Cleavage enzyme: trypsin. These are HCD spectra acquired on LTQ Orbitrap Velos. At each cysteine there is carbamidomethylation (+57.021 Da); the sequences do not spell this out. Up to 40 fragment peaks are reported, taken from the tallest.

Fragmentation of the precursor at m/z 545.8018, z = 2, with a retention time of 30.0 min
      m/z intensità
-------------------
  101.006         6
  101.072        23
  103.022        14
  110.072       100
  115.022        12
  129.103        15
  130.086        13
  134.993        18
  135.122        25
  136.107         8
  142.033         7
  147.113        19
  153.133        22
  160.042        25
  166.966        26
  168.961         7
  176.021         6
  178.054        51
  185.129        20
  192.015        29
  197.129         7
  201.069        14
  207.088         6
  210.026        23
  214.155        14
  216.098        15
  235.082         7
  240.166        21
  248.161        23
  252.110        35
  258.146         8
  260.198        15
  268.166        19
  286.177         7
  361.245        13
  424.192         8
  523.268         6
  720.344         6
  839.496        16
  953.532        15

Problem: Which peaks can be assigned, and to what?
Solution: imm. Q 101.072, imm. H 110.072, y1-H2O 135.122, y1-NH3 136.107, y1 153.133, b2-NH3 235.082, y2 240.166, b2 252.110, AVS internal 258.146, b4 424.192, b5 523.268, b7-H2O 720.344, y8 839.496, y9 953.532

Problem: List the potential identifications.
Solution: HNTAVSQLSK[Label:13C(6)]
Certainty: very strong